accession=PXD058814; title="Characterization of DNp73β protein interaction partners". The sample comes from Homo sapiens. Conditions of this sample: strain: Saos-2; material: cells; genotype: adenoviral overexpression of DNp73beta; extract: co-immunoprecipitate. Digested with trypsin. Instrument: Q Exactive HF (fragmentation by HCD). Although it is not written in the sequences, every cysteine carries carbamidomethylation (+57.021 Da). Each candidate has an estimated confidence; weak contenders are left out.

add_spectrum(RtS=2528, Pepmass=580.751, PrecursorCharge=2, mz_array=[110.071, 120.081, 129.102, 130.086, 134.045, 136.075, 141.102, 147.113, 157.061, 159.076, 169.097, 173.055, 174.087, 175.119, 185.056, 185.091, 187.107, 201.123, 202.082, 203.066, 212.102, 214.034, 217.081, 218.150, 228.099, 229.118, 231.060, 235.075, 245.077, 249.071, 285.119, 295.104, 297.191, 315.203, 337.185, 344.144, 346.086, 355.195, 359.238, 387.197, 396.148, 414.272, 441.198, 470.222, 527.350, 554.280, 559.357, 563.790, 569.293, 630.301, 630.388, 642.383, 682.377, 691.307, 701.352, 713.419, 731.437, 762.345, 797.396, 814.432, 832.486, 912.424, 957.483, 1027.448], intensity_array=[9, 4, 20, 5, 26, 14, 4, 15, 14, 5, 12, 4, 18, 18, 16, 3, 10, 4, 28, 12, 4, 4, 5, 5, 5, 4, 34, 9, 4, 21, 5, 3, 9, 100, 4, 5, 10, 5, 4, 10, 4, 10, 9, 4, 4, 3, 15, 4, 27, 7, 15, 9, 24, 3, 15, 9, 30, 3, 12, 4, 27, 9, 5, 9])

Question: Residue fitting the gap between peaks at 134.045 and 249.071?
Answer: A residue mass of 115.027, that of aspartate (D), matches the observed gap of 115.026.

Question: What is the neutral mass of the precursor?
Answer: The value is 1159.487 Da, the product of (m/z − 1.00728) and 2.

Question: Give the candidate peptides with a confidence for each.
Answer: KPEDVLDDDD - 99%

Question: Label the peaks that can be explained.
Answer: 134.045 [y1]; 249.071 [y2]; 355.195 [b3]; 470.222 [b4]; 569.293 [b5]; 682.377 [b6]; 797.396 [b7]; 912.424 [b8]; 1027.448 [b9]; 231.060 [y2-H2O]; 346.086 [y3-H2O]; 337.185 [b3-H2O]; 344.144 [internal-EDV]; 441.198 [internal-PEDV]; 554.280 [internal-PEDVL]

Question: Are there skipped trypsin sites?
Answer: None.